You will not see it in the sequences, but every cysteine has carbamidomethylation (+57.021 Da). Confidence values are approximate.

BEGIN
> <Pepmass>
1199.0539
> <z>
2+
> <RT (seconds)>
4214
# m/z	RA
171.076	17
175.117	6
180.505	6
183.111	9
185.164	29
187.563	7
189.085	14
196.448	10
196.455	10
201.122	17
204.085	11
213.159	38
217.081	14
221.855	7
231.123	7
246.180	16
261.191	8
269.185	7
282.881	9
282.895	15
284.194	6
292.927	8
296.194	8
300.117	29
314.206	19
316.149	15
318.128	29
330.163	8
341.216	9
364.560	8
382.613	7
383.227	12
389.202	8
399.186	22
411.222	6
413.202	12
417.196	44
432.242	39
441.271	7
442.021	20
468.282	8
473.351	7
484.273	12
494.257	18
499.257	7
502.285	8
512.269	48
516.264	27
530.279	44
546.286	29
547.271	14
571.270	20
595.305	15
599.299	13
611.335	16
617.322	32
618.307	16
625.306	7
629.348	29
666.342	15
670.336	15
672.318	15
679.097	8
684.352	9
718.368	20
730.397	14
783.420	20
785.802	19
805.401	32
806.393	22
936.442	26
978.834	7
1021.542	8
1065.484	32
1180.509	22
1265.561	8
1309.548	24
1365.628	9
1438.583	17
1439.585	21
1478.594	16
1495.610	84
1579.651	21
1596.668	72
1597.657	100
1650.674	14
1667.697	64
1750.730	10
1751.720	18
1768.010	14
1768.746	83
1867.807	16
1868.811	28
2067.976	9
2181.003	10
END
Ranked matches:
1. IVTSEVTATGEEDEMSTANGEVK (prob. 99%)
Modifications: none
Molecular formula: C97H161N25O43S
Precursor mass error: +1.3 ppm
Share of listed intensity explained: 64%
Backbone bonds with an ion: 18 of 22
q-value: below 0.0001
Protein match: Clustered mitochondria protein homolog (si:ch211-166a6.5, A0A671VX12)
Position in protein: 1319-1341
Protein's organism: Sparus aurata
Precursor neutral mass: 2396.093 Da
Order not shown by the fragments: I1-V2, S4-E5, G20-E21, V22-K23
Peak identities: TS-H2O internal (171.076), VT-H2O internal (183.111), a2+ (185.164), TS internal (189.085), VT internal (201.122), b2+ (213.159), SE internal (217.081), y2+ (246.180), b3-H2O+ (296.194), TSE-H2O internal (300.117), b3+ (314.206), SEV internal (316.149), TSE internal (318.128), EVT internal (330.163), b4-H2O+ (383.227), VTSE internal (417.196), y4+ (432.242), a5+ (502.285), b5-H2O+ (512.269), b5+ (530.279), y5+ (546.286), b6-H2O+ (611.335), y6+ (617.322), b6+ (629.348), y7+ (718.368), b7+ (730.397), b8-H2O+ (783.420), y8+ (805.401), y9+ (936.442), y10+ (1065.484), y11+ (1180.509), y12+ (1309.548), y13+ (1438.583), y13+ isotope (1439.585), y14-NH3+ (1478.594), y14+ (1495.610), y15+ (1596.668), y16-NH3+ (1650.674), y16+ (1667.697), y17-H2O+ (1750.730), y17-NH3+ (1751.720), y17+ (1768.746), y18+ (1867.807), y18+ isotope (1868.811)

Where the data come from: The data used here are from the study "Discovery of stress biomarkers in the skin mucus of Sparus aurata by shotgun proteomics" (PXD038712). Sample: Sparus aurata. Conditions of this sample: material: skin mucus; treatment: repeated net-handling. Enzyme used for proteolysis: trypsin. Spectra from Q Exactive.